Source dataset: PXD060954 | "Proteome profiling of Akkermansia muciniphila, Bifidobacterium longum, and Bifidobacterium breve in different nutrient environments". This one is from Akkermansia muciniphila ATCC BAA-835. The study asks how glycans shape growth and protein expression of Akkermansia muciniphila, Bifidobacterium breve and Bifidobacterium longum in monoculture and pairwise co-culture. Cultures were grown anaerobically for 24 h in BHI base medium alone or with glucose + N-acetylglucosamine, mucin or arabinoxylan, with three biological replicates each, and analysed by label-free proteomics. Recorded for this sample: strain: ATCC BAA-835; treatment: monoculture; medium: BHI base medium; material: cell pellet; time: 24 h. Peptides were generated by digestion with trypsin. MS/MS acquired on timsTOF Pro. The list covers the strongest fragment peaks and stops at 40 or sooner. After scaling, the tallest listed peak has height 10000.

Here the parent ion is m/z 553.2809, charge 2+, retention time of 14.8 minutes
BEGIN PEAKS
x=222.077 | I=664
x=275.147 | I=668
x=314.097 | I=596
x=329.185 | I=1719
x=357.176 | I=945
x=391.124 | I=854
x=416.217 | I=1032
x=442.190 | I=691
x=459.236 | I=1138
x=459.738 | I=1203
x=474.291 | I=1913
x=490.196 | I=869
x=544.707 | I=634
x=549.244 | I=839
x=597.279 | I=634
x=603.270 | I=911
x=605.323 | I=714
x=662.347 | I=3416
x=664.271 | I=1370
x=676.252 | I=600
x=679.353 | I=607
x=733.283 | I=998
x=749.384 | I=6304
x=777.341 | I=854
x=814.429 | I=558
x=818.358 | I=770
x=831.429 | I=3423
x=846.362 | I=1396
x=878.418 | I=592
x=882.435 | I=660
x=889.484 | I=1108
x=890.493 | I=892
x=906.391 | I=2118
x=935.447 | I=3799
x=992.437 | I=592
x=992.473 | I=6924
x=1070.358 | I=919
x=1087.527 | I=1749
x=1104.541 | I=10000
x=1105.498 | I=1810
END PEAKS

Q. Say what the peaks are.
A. [(474.29, "y4"), (662.35, "y6"), (749.38, "y7"), (878.42, "y8"), (935.45, "y9"), (992.47, "y10"), (357.18, "b4"), (846.36, "b9"), (391.12, "internal-SGMD")]

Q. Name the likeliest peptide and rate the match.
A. LGGESGMDVLK 0.99

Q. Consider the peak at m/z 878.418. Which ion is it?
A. The signal at m/z 878.418 is annotated y8: the last 8 residues (ESGMDVLK), charge 1+.

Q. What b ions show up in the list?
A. b4 and b9.

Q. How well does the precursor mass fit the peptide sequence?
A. The theoretical m/z is 553.2815, which gives an error of -1.1 ppm.

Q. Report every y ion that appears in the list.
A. y4, y6, y7, y8, y9 and y10.